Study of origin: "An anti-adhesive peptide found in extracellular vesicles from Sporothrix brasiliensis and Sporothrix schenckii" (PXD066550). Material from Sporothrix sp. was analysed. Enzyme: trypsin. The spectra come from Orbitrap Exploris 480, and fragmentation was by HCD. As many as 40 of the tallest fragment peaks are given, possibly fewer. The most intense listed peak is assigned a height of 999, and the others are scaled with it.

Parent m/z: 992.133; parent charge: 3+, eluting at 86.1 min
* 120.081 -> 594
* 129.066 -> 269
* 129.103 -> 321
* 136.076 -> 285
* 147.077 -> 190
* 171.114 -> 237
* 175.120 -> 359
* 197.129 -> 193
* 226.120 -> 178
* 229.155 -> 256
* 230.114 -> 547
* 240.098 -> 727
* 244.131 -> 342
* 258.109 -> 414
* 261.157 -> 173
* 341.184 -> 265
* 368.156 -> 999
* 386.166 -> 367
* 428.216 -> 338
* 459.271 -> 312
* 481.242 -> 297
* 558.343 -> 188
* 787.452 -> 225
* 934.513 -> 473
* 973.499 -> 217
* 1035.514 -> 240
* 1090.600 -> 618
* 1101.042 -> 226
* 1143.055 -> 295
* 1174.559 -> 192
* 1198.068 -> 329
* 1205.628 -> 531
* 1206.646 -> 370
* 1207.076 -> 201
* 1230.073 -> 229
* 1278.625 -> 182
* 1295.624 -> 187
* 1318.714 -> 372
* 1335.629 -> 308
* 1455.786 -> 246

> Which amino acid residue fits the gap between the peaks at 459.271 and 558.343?
Subtraction gives 99.072, which matches the residue mass of valine (V) (99.068).

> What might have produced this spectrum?
EQQLQM(ox)MNEQDQHLDGVFQTVGNLR, probability 0.85; or EQQLQMM(ox)NEQDQHLDGVFQTVGNLR, probability 0.15

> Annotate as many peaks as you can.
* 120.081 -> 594 Imm-F
* 129.066 -> 269 ?
* 129.103 -> 321 ?
* 136.076 -> 285 ?
* 147.077 -> 190 ?
* 171.114 -> 237 ?
* 175.120 -> 359 y1
* 197.129 -> 193 ?
* 226.120 -> 178 ?
* 229.155 -> 256 ?
* 230.114 -> 547 a2
* 240.098 -> 727 b2-18
* 244.131 -> 342 ?
* 258.109 -> 414 b2
* 261.157 -> 173 ?
* 341.184 -> 265 ?
* 368.156 -> 999 b3-18
* 386.166 -> 367 b3
* 428.216 -> 338 ?
* 459.271 -> 312 y4
* 481.242 -> 297 b4-18
* 558.343 -> 188 y5
* 787.452 -> 225 y7
* 934.513 -> 473 y8
* 973.499 -> 217 ?
* 1035.514 -> 240 y18^2
* 1090.600 -> 618 y10
* 1101.042 -> 226 y19^2
* 1143.055 -> 295 ?
* 1174.559 -> 192 y20^2
* 1198.068 -> 329 ?
* 1205.628 -> 531 y11
* 1206.646 -> 370 ?
* 1207.076 -> 201 ?
* 1230.073 -> 229 y21-17^2
* 1278.625 -> 182 ?
* 1295.624 -> 187 ?
* 1318.714 -> 372 y12
* 1335.629 -> 308 ?
* 1455.786 -> 246 y13